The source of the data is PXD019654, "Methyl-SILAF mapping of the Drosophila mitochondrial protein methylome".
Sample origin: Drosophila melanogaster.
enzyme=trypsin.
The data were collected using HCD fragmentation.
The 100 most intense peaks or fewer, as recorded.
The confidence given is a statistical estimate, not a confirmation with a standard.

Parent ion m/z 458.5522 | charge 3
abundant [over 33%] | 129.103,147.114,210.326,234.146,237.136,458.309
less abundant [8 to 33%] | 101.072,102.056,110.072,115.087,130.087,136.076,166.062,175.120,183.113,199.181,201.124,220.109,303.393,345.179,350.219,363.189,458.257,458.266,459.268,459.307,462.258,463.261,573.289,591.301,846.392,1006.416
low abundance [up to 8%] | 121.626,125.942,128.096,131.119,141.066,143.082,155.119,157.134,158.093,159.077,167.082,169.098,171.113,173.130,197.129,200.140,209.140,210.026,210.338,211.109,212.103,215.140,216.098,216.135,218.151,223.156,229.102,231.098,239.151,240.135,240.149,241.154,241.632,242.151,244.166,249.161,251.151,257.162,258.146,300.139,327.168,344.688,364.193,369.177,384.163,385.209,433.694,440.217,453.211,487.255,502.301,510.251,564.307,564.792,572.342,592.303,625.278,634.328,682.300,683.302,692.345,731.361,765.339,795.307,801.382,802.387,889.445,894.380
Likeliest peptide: VHIC[+57.0215]DGTEVESK
Confidence: 0.99
Modifications: carbamidomethylation on C4
Mass error: +4.0 ppm
Backbone bonds with an ion: 10 of 11
Organism: Drosophila melanogaster
Precursor neutral mass: 1372.635 Da
Order not shown by the fragments: V1-H2
Assignments: 147.11 y1 +K | 234.15 y2 +S | 363.19 y3 +E | 462.26 y4 +V | 591.30 y5 +E | 692.35 y6 +T | 237.14 b2 +VH | 350.22 b3 +I | 510.25 b4 +C[+57.0215] | 625.28 b5 +D | 682.30 b6 +G | 129.10 y1-H2O | 130.09 y1-NH3 | 216.14 y2-H2O | 345.18 y3-H2O | 573.29 y5-H2O | 731.36 y7-H2O | 846.39 y8-H2O | 1006.42 y9-H2O | 765.34 b7-H2O | 894.38 b8-H2O | 209.14 a2 | 102.06 E immonium | 110.07 H immonium | 364.19 y3 M+1 | 463.26 y4 M+1 | 592.30 y5 M+1